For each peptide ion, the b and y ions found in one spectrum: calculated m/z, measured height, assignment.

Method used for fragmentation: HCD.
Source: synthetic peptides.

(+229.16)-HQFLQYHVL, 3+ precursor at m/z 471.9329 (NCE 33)
#1 132.102 (60) <y1>
#2 184.118 (110) <b1 2+>
#3 184.618 (10) <y3 2+>
#4 231.170 (140) <y2>
#5 248.147 (810) <b2 2+>
#6 321.682 (400) <b3 2+>
#7 367.229 (1000) <b1>
#8 368.229 (350) <y3>
#9 378.224 (190) <b4 2+>
#10 442.253 (830) <b5 2+>
#11 495.288 (760) <b2>
#12 523.785 (160) <b6 2+>
#13 524.285 (100) <y8 2+>
#14 531.293 (110) <y4>
#15 592.314 (80) <b7 2+>
#16 642.356 (430) <b3>
#17 659.351 (130) <y5>
#18 755.440 (200) <b4>
#19 772.435 (130) <y6>
#20 883.499 (230) <b5>
#21 919.504 (40) <y7>
#22 1046.562 (150) <b6>
#23 1047.562 (80) <y8>

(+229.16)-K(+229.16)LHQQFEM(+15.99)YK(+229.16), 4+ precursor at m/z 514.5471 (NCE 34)
#1 270.173 (50) <y2 2+>
#2 279.862 (10) <b3 3+>
#3 294.218 (30) <b1 2+>
#4 322.548 (260) <b4 3+>
#5 343.691 (100) <y3 2+>
#6 350.760 (90) <b2 2+>
#7 365.234 (840) <b5 3+>
#8 376.276 (800) <y1>
#9 408.212 (10) <y4 2+>
#10 414.257 (310) <b6 3+>
#11 419.289 (780) <b3 2+>
#12 457.271 (570) <b7 3+>
#13 481.746 (20) <y5 2+>
#14 483.318 (800) <b4 2+>
#15 506.283 (310) <b8 3+>
#16 539.339 (1000) <y2>
#17 547.348 (940) <b5 2+>
#18 587.428 (20) <b1>
#19 620.882 (300) <b6 2+>
#20 685.403 (510) <b7 2+>
#21 686.374 (360) <y3>
#22 700.512 (20) <b2>
#23 758.921 (70) <b8 2+>
#24 815.417 (120) <y4>
#25 837.571 (20) <b3>
#26 962.485 (30) <y5>

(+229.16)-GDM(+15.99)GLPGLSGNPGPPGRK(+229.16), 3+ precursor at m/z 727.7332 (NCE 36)
#1 287.192 (60) <b1>
#2 376.276 (150) <y1>
#3 392.256 (100) <y5 2+>
#4 402.219 (410) <b2>
#5 420.766 (20) <y6 2+>
#6 469.293 (620) <y7 2+>
#7 549.254 (30) <b3>
#8 554.825 (160) <y9 2+>
#9 598.341 (120) <y10 2+>
#10 606.275 (120) <b4>
#11 654.883 (40) <y11 2+>
#12 683.394 (110) <y12 2+>
#13 686.451 (60) <y4>
#14 719.360 (410) <b5>
#15 731.920 (1000) <y13 2+>
#16 783.504 (190) <y5>
#17 788.462 (70) <y14 2+>
#18 816.973 (220) <y15 2+>
#19 840.525 (100) <y6>
#20 873.434 (90) <b7>
#21 890.490 (60) <y16 2+>
#22 937.578 (410) <y7>
#23 986.518 (40) <b8>
#24 1051.621 (30) <y8>
#25 1073.550 (30) <b9>
#26 1108.642 (80) <y9>
#27 1130.571 (20) <b10>
#28 1195.674 (140) <y10>
#29 1244.614 (120) <b11>
#30 1308.759 (60) <y11>
#31 1365.780 (50) <y12>
#32 1398.688 (20) <b13>
#33 1462.833 (260) <y13>
#34 1805.917 (20) <b17>

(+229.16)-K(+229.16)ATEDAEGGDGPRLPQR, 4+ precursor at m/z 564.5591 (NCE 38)
#1 175.119 (120) <y1>
#2 294.218 (20) <b1 2+>
#3 329.736 (20) <b2 2+>
#4 380.260 (30) <b3 2+>
#5 383.738 (10) <y6 2+>
#6 400.230 (90) <y3>
#7 412.248 (1000) <y7 2+>
#8 444.781 (40) <b4 2+>
#9 502.295 (280) <b5 2+>
#10 513.314 (50) <y4>
#11 526.783 (60) <y10 2+>
#12 537.813 (100) <b6 2+>
#13 581.641 (40) <b13 3+>
#14 591.305 (10) <y11 2+>
#15 602.335 (120) <b7 2+>
#16 619.335 (30) <b14 3+>
#17 626.823 (90) <y12 2+>
#18 630.845 (40) <b8 2+>
#19 659.356 (50) <b9 2+>
#20 684.337 (20) <y13 2+>
#21 694.372 (70) <b16 3+>
#22 716.870 (460) <b10 2+>
#23 745.380 (30) <b11 2+>
#24 748.858 (20) <y14 2+>
#25 799.382 (10) <y15 2+>
#26 834.900 (20) <y16 2+>

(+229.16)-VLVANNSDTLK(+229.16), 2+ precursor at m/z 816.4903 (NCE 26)
#1 329.239 (980) <b1>
#2 376.276 (630) <y1>
#3 442.323 (930) <b2>
#4 489.360 (150) <y2>
#5 541.391 (1000) <b3>
#6 590.407 (990) <y3>
#7 612.428 (460) <b4>
#8 652.375 (50) <y10 2+>
#9 705.434 (130) <y4>
#10 726.471 (220) <b5>
#11 792.466 (240) <y5>
#12 840.514 (150) <b6>
#13 906.509 (250) <y6>
#14 927.546 (80) <b7>
#15 1020.552 (450) <y7>
#16 1042.573 (710) <b8>
#17 1091.589 (970) <y8>
#18 1143.621 (120) <b9>
#19 1190.658 (520) <y9>
#20 1256.705 (210) <b10>
#21 1303.742 (680) <y10>

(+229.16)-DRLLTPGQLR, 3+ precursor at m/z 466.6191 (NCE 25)
#1 175.119 (730) <y1>
#2 251.153 (540) <b2 2+>
#3 285.672 (710) <y5 2+>
#4 307.695 (110) <b3 2+>
#5 336.195 (80) <y6 2+>
#6 345.197 (150) <b1>
#7 364.237 (160) <b4 2+>
#8 414.761 (530) <b5 2+>
#9 473.283 (100) <y4>
#10 491.798 (210) <b7 2+>
#11 501.298 (30) <b2>
#12 527.330 (290) <y9 2+>
#13 555.827 (990) <b8 2+>
#14 570.336 (1000) <y5>
#15 612.369 (640) <b9 2+>
#16 671.383 (230) <y6>
#17 784.468 (110) <y7>
#18 828.514 (30) <b5>
#19 897.552 (110) <y8>
#20 1110.647 (40) <b8>

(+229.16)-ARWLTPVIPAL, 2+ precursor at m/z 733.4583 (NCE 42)
#1 132.102 (65) <y1>
#2 203.139 (315) <y2>
#3 300.192 (1000) <y3>
#4 413.276 (54) <y4>
#5 429.263 (261) <b5 2+>
#6 457.308 (228) <b2>
#7 477.790 (533) <b6 2+>
#8 527.324 (848) <b7 2+>
#9 583.358 (11) <y10 2+>
#10 583.866 (130) <b8 2+>
#11 632.392 (22) <b9 2+>
#12 643.388 (54) <b3>
#13 756.472 (65) <b4>
#14 857.519 (152) <b5>
#15 954.572 (76) <b6>
#16 1009.608 (76) <y9>
#17 1053.641 (522) <b7>
#18 1166.725 (120) <b8>

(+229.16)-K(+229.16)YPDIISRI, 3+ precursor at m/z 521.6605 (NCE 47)
#1 132.102 (20) <y1>
#2 288.203 (20) <y2>
#3 294.218 (160) <b1 2+>
#4 375.235 (100) <y3>
#5 375.749 (110) <b2 2+>
#6 481.789 (1000) <b4 2+>
#7 488.319 (360) <y4>
#8 538.331 (90) <b5 2+>
#9 587.428 (40) <b1>
#10 594.873 (20) <b6 2+>
#11 601.403 (150) <y5>
#12 638.389 (20) <b7 2+>
#13 716.430 (20) <y6>
#14 813.483 (40) <y7>
#15 962.571 (20) <b4>
#16 976.546 (20) <y8>

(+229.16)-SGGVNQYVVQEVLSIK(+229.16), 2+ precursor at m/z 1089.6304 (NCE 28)
#1 317.202 (120) <b1>
#2 376.276 (1000) <y1>
#3 489.360 (290) <y2>
#4 530.314 (340) <b4>
#5 576.392 (680) <y3>
#6 644.357 (140) <b5>
#7 689.476 (400) <y4>
#8 772.415 (280) <b6>
#9 788.544 (260) <y5>
#10 917.587 (210) <y6>
#11 935.478 (390) <b7>
#12 1034.547 (630) <b8>
#13 1045.646 (450) <y7>
#14 1133.615 (290) <b9>
#15 1144.714 (470) <y8>
#16 1243.782 (320) <y9>
#17 1261.674 (140) <b10>
#18 1390.716 (370) <b11>
#19 1489.785 (220) <b12>
#20 1602.869 (270) <b13>

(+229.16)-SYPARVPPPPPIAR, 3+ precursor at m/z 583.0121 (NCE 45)
#1 175.119 (460) <y1>
#2 246.156 (30) <y2>
#3 277.176 (80) <y5 2+>
#4 317.202 (170) <b1>
#5 325.703 (70) <y6 2+>
#6 374.229 (50) <y7 2+>
#7 402.732 (500) <b5 2+>
#8 452.266 (1000) <b6 2+>
#9 456.293 (80) <y4>
#10 480.266 (500) <b2>
#11 500.793 (100) <b7 2+>
#12 549.319 (150) <b8 2+>
#13 553.346 (180) <y5>
#14 577.318 (20) <b3>
#15 597.845 (130) <b9 2+>
#16 634.385 (60) <y12 2+>
#17 646.372 (80) <b10 2+>
#18 648.355 (170) <b4>
#19 650.398 (290) <y6>
#20 715.917 (20) <y13 2+>
#21 747.451 (230) <y7>
#22 804.457 (30) <b5>
#23 844.504 (330) <y8>
#24 943.572 (60) <y9>

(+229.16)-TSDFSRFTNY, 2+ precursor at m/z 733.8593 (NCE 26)
#1 182.081 (40) <y1>
#2 296.124 (90) <y2>
#3 331.218 (160) <b1>
#4 397.172 (60) <y3>
#5 418.250 (70) <b2>
#6 462.243 (190) <b6 2+>
#7 533.277 (1000) <b3>
#8 535.777 (70) <b7 2+>
#9 586.301 (130) <b8 2+>
#10 680.345 (150) <b4>
#11 767.377 (120) <b5>
#12 787.373 (50) <y6>
#13 934.442 (950) <y7>
#14 1049.469 (60) <y8>
#15 1136.501 (240) <y9>

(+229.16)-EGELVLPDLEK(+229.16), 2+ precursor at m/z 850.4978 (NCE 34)
#1 359.213 (300) <b1>
#2 376.276 (540) <y1>
#3 415.745 (20) <y5 2+>
#4 416.234 (80) <b2>
#5 505.318 (140) <y2>
#6 545.277 (540) <b3>
#7 618.402 (650) <y3>
#8 658.361 (510) <b4>
#9 733.429 (50) <y4>
#10 757.429 (770) <b5>
#11 830.482 (1000) <y5>
#12 870.513 (690) <b6>
#13 943.566 (310) <y6>
#14 1042.635 (120) <y7>
#15 1082.593 (200) <b8>
#16 1155.719 (90) <y8>
#17 1195.677 (20) <b9>
#18 1284.761 (10) <y9>
#19 1324.720 (50) <b10>
#20 1341.783 (60) <y10>

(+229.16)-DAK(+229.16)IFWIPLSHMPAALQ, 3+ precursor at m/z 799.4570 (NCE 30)
#1 147.076 (189) <y1>
#2 260.160 (108) <y2>
#3 345.197 (41) <b1>
#4 443.792 (68) <b4 2+>
#5 499.287 (635) <y5>
#6 517.326 (203) <b5 2+>
#7 610.366 (378) <b6 2+>
#8 630.328 (149) <y6>
#9 666.908 (1000) <b7 2+>
#10 715.434 (68) <b8 2+>
#11 771.976 (311) <b9 2+>
#12 815.492 (500) <b10 2+>
#13 884.022 (621) <b11 2+>
#14 949.542 (757) <b12 2+>
#15 1064.556 (216) <y10>
#16 1069.105 (149) <b15 2+>
#17 1125.647 (95) <b16 2+>
#18 1332.808 (149) <b7>